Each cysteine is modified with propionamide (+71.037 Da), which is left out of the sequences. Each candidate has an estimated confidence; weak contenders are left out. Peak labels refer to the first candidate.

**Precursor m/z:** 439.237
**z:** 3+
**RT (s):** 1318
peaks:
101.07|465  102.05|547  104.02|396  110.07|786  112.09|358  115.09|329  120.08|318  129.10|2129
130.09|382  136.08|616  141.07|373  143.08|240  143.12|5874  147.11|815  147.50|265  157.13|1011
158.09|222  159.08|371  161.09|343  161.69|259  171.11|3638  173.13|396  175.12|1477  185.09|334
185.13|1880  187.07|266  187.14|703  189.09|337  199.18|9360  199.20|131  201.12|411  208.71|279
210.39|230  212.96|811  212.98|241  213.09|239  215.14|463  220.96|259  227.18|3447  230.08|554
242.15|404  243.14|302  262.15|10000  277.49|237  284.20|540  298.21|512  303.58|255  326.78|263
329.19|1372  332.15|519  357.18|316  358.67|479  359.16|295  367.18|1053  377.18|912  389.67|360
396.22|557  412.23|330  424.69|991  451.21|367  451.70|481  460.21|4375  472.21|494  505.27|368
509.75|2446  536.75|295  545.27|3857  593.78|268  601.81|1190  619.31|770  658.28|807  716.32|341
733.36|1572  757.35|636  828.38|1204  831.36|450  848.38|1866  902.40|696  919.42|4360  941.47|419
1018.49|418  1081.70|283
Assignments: 112.09 is immonium R-NH3 | 143.12 is AV-CO internal | 157.13 is LA-CO internal | 158.09 is y1-NH3 | 159.08 is AD-CO internal | 171.11 is AV internal | 175.12 is y1 | 185.13 is LA internal | 187.07 is AD internal | 199.18 is a2 | 227.18 is b2 | 230.08 is DN internal | 242.15 is AVA internal | 262.15 is y2 | 284.20 is LAV internal | 298.21 is b3 | 358.67 is y6-NH3^2 | 359.16 is y3-H2O | 367.18 is y6^2 | 377.18 is y3 | 424.69 is y7^2 | 451.21 is y8-H2O^2 | 451.70 is y8-NH3^2 | 460.21 is y8^2 | 472.21 is DNNK internal | 505.27 is y4 | 509.75 is y9^2 | 536.75 is y10-NH3^2 | 545.27 is y10^2 | 601.81 is y11^2 | 619.31 is y5 | 716.32 is y6-NH3 | 733.36 is y6 | 831.36 is y7-NH3 | 848.38 is y7 | 902.40 is y8-NH3 | 919.42 is y8 | 1018.49 is y9
Peptide: ILAVADNNKDSR (confidence 99%)
Monoisotopic mass: 1314.6892 Da | Cleavages seen: 11 of 11 | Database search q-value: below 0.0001 | Source protein: Plastin-1 (PLS1, A6H742) | Precursor neutral mass: 1314.689 Da

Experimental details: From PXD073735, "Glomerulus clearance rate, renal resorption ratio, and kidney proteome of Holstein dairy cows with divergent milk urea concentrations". Sample source (organism): Bos taurus. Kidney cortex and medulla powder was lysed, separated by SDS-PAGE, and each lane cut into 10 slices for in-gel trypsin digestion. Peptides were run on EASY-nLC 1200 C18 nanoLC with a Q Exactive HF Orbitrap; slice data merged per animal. Recorded for this sample: strain: German Holstein; material: kidney cortex and medulla; medium: total mixed ration, 15% crude protein. Digestion enzyme: trypsin. What were the spectra measured on? Q Exactive HF.